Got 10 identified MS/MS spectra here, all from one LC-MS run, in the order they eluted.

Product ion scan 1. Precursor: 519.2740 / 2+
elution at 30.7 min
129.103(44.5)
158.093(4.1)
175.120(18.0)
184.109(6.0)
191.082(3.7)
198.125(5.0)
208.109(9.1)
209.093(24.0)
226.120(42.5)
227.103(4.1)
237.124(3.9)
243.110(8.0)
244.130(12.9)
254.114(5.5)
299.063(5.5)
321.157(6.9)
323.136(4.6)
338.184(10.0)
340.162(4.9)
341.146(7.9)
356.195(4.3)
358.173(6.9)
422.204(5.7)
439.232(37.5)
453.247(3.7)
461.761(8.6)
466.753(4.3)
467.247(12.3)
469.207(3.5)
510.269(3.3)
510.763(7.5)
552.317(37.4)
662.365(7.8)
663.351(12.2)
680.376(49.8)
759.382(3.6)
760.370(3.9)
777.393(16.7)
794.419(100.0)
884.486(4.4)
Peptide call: DKNQITYR
Assignment confidence: 0.99
Chemical formula: C44H72N14O15; Precursor error: +3.2 ppm; Protein match: 72 kDa type IV collagenase (MMP2, P08253); Protein positions: 120-127; Order not fixed by the main ion series: none
Fragment annotation:
m/z 158.093: y1-NH3
m/z 175.120: y1
m/z 226.120: b2-H2O
m/z 227.103: b2-NH3
m/z 243.110: int. NQ
m/z 244.130: b2
m/z 321.157: y2-NH3
m/z 338.184: y2
m/z 340.162: b3-H2O
m/z 341.146: b3-NH3
m/z 356.195: int. NQI
m/z 358.173: b3
m/z 422.204: y3-NH3
m/z 439.232: y3
m/z 453.247: y7-NH3++
m/z 461.761: y7++
m/z 469.207: b4-NH3
m/z 510.269: parent-H2O++
m/z 510.763: parent-NH3++
m/z 552.317: y4
m/z 662.365: y5-H2O
m/z 663.351: y5-NH3
m/z 680.376: y5
m/z 777.393: y6-NH3
m/z 794.419: y6

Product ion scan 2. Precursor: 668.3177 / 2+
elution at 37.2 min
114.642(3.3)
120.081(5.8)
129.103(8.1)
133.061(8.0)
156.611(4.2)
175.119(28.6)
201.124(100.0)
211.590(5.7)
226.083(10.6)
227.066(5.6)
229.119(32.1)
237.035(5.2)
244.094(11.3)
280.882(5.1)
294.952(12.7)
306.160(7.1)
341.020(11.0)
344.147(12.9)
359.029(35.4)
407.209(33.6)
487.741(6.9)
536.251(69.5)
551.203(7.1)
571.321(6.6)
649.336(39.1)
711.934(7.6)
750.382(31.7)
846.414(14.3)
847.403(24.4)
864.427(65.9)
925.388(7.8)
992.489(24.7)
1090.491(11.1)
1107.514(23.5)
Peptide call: DLDQNTIETMR
Assignment confidence: 0.99
Chemical formula: C53H90N16O22S; Precursor error: +5.4 ppm; Protein match: 72 kDa type IV collagenase (MMP2, P08253); Protein positions: 88-98; Order not fixed by the main ion series: D1-L2
Fragment annotation:
m/z 175.119: y1
m/z 201.124: a2
m/z 229.119: b2
m/z 244.094: int. DQ
m/z 306.160: y2
m/z 344.147: b3
m/z 407.209: y3
m/z 487.741: y8-H2O++
m/z 536.251: y4
m/z 649.336: y5
m/z 750.382: y6
m/z 846.414: y7-H2O
m/z 847.403: y7-NH3
m/z 864.427: y7
m/z 992.489: y8
m/z 1090.491: y9-NH3
m/z 1107.514: y9

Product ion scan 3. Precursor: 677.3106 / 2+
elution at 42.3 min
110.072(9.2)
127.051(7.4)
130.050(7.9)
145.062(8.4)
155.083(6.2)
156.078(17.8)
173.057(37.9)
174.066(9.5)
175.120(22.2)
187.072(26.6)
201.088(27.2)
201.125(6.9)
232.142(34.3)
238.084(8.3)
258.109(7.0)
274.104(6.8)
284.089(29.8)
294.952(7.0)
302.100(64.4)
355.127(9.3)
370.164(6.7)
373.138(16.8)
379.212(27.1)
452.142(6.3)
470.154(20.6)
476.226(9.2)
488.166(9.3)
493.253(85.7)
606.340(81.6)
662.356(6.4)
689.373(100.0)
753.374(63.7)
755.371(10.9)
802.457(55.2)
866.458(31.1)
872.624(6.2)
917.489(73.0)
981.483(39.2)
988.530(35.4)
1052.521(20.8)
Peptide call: DGEADIM[+15.9949]INFGR
Assignment confidence: 0.99
Chemical formula: C56H88N16O21S; Precursor error: +2.6 ppm; Protein match: 72 kDa type IV collagenase (MMP2, P08253); Protein positions: 164-175; Order not fixed by the main ion series: D1-G2
Fragment annotation:
m/z 145.062: a2
m/z 173.057: b2
m/z 175.120: y1
m/z 187.072: int. GE
m/z 201.088: int. EA
m/z 232.142: y2
m/z 258.109: int. GEA
m/z 274.104: a3
m/z 284.089: b3-H2O
m/z 302.100: b3
m/z 355.127: b4-H2O
m/z 373.138: b4
m/z 379.212: y3
m/z 470.154: b5-H2O
m/z 476.226: y4-NH3
m/z 488.166: b5
m/z 493.253: y4
m/z 606.340: y5
m/z 689.373: y6-CH4SO
m/z 753.374: y6
m/z 802.457: y7-CH4SO
m/z 866.458: y7
m/z 917.489: y8-CH4SO
m/z 981.483: y8
m/z 988.530: y9-CH4SO
m/z 1052.521: y9

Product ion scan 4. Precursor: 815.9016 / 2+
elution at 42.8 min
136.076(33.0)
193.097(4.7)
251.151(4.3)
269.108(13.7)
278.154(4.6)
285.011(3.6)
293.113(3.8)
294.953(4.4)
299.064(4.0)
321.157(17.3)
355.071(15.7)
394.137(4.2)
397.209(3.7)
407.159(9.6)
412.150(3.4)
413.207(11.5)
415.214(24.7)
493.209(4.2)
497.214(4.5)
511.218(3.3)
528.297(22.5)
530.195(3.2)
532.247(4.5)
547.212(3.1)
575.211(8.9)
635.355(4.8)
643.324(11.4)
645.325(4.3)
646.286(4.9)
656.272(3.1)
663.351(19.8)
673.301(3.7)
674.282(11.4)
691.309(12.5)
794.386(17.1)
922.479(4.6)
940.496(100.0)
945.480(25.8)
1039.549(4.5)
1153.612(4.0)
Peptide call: AGGYENVPTVDIHMK
Assignment confidence: 0.99
Chemical formula: C71H111N19O23S; Precursor error: +4.0 ppm; Protein match: Multifunctional procollagen lysine hydroxylase and glycosyltransferase LH3 (PLOD3, O60568); Protein positions: 601-615; Order not fixed by the main ion series: A1-E5, P8-V10, M14-K15
Fragment annotation:
m/z 136.076: Y immonium
m/z 251.151: int. IH
m/z 269.108: int. HM
m/z 278.154: y2
m/z 293.113: int. YE
m/z 407.159: int. YEN
m/z 413.207: int. PTVD
m/z 415.214: y3
m/z 528.297: y4
m/z 575.211: b6-NH3
m/z 643.324: y5
m/z 663.351: int. PTVDIH
m/z 673.301: b7-H2O
m/z 674.282: b7-NH3
m/z 691.309: b7
m/z 922.479: y8-H2O
m/z 940.496: y8
m/z 1039.549: y9
m/z 1153.612: y10

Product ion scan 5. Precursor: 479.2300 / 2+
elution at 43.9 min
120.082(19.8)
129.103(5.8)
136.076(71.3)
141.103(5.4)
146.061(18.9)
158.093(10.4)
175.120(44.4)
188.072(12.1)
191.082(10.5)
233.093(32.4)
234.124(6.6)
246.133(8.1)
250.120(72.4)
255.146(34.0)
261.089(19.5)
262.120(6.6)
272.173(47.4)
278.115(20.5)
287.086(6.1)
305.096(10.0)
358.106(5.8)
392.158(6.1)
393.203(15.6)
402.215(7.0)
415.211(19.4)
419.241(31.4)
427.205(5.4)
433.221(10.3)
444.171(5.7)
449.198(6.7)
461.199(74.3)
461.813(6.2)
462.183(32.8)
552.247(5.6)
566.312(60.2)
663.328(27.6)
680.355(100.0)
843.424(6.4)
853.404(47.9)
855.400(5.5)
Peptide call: NYNFFPR
Assignment confidence: 0.90
Chemical formula: C46H60N12O11; Precursor error: -5.2 ppm; Protein match: 72 kDa type IV collagenase (MMP2, P08253); Protein positions: 109-115; Order not fixed by the main ion series: none
Fragment annotation:
m/z 120.082: F immonium
m/z 136.076: Y immonium
m/z 158.093: y1-NH3
m/z 175.120: y1
m/z 234.124: int. NF-CO
m/z 250.120: a2
m/z 255.146: y2-NH3
m/z 261.089: b2-NH3
m/z 262.120: int. NF
m/z 272.173: y2
m/z 278.115: b2
m/z 392.158: b3
m/z 402.215: y3-NH3
m/z 419.241: y3
m/z 566.312: y4
m/z 663.328: y5-NH3
m/z 680.355: y5
m/z 843.424: y6

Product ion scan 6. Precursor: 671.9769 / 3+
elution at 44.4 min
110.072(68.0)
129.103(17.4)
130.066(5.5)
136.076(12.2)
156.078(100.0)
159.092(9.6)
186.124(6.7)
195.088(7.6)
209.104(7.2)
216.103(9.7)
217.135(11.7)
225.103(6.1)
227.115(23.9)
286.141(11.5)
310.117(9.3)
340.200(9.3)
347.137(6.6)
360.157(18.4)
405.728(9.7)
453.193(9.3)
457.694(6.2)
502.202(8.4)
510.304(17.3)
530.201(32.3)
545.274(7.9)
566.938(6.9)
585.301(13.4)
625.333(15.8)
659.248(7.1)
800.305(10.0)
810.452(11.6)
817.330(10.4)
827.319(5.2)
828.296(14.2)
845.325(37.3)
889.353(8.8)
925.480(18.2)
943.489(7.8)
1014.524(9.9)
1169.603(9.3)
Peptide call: WEHGDGYPFDGKDGLLAH
Assignment confidence: 0.99
Chemical formula: C92H124N24O28; Precursor error: +3.6 ppm; Protein match: 72 kDa type IV collagenase (MMP2, P08253); Protein positions: 176-193; Order not fixed by the main ion series: W1-E2, G4-Y7, P8-F9, G11-K12, G14-L15
Fragment annotation:
m/z 110.072: H immonium
m/z 136.076: Y immonium
m/z 156.078: y1
m/z 159.092: W immonium
m/z 186.124: int. GK
m/z 195.088: int. HG
m/z 209.104: y2-H2O
m/z 227.115: y2
m/z 286.141: int. DGL
m/z 310.117: int. HGD
m/z 340.200: y3
m/z 360.157: int. PFD
m/z 405.728: y8++
m/z 453.193: b3
m/z 510.304: y5
m/z 545.274: int. PFDGK
m/z 566.938: y16+++
m/z 585.301: y11++
m/z 625.333: y6
m/z 810.452: y8
m/z 817.330: a7
m/z 827.319: b7-H2O
m/z 845.325: b7
m/z 925.480: y9
m/z 1169.603: y11

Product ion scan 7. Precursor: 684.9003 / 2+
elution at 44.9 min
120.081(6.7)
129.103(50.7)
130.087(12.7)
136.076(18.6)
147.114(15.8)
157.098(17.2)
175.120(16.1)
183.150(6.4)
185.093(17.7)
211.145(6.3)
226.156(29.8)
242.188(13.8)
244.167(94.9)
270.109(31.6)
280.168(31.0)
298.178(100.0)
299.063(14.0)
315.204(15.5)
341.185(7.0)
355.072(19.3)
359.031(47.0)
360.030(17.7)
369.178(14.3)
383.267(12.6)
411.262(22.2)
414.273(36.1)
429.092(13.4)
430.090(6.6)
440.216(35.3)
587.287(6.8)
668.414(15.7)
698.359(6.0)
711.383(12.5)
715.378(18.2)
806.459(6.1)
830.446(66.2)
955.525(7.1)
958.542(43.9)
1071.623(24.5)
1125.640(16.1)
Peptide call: SPIIKFPGDVAPK
Assignment confidence: 0.99
Chemical formula: C65H105N15O17; Precursor error: +3.5 ppm; Protein match: 72 kDa type IV collagenase (MMP2, P08253); Protein positions: 32-44; Order not fixed by the main ion series: S1-P2, F6-D9
Fragment annotation:
m/z 120.081: F immonium
m/z 129.103: y1-H2O
m/z 130.087: y1-NH3
m/z 147.114: y1
m/z 157.098: a2
m/z 183.150: int. PI-CO
m/z 185.093: b2
m/z 211.145: int. PI
m/z 226.156: y2-H2O
m/z 242.188: int. IK
m/z 244.167: y2
m/z 270.109: int. PGD
m/z 280.168: b3-H2O
m/z 298.178: b3
m/z 315.204: y3
m/z 369.178: int. PGDV
m/z 383.267: a4
m/z 411.262: b4
m/z 414.273: y4
m/z 440.216: int. PGDVA
m/z 668.414: b6-H2O
m/z 830.446: y8
m/z 955.525: b9
m/z 958.542: y9
m/z 1071.623: y10
m/z 1125.640: b11

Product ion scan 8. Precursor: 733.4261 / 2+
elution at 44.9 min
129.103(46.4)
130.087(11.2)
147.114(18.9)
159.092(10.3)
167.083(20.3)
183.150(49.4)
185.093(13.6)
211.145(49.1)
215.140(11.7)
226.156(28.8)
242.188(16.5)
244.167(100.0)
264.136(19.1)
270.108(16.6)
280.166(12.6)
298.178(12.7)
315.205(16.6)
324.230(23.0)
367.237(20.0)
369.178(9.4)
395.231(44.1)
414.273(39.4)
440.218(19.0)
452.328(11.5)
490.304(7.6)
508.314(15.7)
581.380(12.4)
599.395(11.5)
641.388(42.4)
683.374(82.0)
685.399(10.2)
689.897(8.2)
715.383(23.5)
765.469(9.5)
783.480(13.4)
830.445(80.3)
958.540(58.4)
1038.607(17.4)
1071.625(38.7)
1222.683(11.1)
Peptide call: PSPIIKFPGDVAPK
Assignment confidence: 0.99
Chemical formula: C70H112N16O18; Precursor error: +2.5 ppm; Protein match: 72 kDa type IV collagenase (MMP2, P08253); Protein positions: 31-44; Order not fixed by the main ion series: P1-S2, P3-I4, P8-D10
Fragment annotation:
m/z 129.103: y1-H2O
m/z 130.087: y1-NH3
m/z 147.114: y1
m/z 167.083: b2-H2O
m/z 183.150: int. PI-CO
m/z 185.093: b2
m/z 211.145: int. PI
m/z 226.156: y2-H2O
m/z 242.188: int. IK
m/z 244.167: y2
m/z 264.136: b3-H2O
m/z 270.108: int. PGD
m/z 298.178: y3-NH3
m/z 315.205: y3
m/z 324.230: int. PII
m/z 367.237: a4
m/z 369.178: int. PGDV
m/z 395.231: b4
m/z 414.273: y4
m/z 440.218: int. PGDVA
m/z 452.328: int. PIIK
m/z 490.304: b5-H2O
m/z 508.314: b5
m/z 599.395: int. PIIKF
m/z 641.388: y12++
m/z 683.374: y7
m/z 765.469: b7-H2O
m/z 783.480: b7
m/z 830.445: y8
m/z 958.540: y9
m/z 1071.625: y10
m/z 1222.683: b12

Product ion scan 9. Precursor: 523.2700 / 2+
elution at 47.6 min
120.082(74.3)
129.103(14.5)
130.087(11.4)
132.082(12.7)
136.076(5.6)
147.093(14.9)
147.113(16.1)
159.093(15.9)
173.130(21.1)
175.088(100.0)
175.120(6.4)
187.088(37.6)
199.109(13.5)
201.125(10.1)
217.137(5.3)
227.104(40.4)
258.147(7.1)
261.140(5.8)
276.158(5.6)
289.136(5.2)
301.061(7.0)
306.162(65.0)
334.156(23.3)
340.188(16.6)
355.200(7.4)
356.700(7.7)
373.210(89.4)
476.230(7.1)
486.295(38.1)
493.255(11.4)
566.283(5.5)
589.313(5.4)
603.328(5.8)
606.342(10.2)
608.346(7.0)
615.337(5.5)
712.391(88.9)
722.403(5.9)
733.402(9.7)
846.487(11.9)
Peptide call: FWPELPEK
Assignment confidence: 0.90
Chemical formula: C52H72N10O13; Precursor error: -2.5 ppm; Protein match: 72 kDa type IV collagenase (MMP2, P08253); Protein positions: 512-519; Order not fixed by the main ion series: F1-W2
Fragment annotation:
m/z 120.082: F immonium
m/z 129.103: y1-H2O
m/z 130.087: y1-NH3
m/z 147.113: y1
m/z 159.093: W immonium
m/z 199.109: int. PE-CO
m/z 227.104: int. PE
m/z 258.147: y2-H2O
m/z 276.158: y2
m/z 306.162: a2
m/z 334.156: b2
m/z 340.188: int. PEL
m/z 355.200: y3-H2O
m/z 356.700: y6++
m/z 373.210: y3
m/z 486.295: y4
m/z 566.283: int. PELPE
m/z 615.337: y5
m/z 712.391: y6

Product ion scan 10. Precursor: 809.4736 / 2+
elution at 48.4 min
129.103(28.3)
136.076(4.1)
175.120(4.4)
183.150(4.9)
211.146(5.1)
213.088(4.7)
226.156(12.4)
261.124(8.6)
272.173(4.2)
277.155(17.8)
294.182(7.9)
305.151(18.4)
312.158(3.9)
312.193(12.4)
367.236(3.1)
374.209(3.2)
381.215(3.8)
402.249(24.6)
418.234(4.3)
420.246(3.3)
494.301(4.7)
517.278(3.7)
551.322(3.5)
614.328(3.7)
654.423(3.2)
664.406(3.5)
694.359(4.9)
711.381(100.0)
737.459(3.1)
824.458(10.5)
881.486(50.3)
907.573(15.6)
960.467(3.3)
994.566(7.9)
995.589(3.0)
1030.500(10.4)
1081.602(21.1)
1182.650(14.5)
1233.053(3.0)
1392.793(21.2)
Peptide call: PKPLTSLGLPPDVQR
Assignment confidence: 0.99
Chemical formula: C73H124N20O21; Precursor error: +4.7 ppm; Protein match: 72 kDa type IV collagenase (MMP2, P08253); Protein positions: 553-567; Order not fixed by the main ion series: P1-K2, P3-L4, V13-Q14
Fragment annotation:
m/z 175.120: y1
m/z 183.150: int. PL-CO
m/z 211.146: int. PL
m/z 213.088: int. PD
m/z 226.156: b2
m/z 294.182: int. PLT-H2O
m/z 312.158: int. PDV
m/z 312.193: int. PLT
m/z 402.249: y3
m/z 494.301: b10-NH3++
m/z 517.278: y4
m/z 614.328: y5
m/z 694.359: y6-NH3
m/z 711.381: y6
m/z 737.459: b7
m/z 824.458: y7
m/z 881.486: y8
m/z 907.573: b9
m/z 994.566: y9
m/z 1081.602: y10
m/z 1182.650: y11
m/z 1392.793: y13

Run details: The analysed material came from Homo sapiens. Fragmentation type: HCD.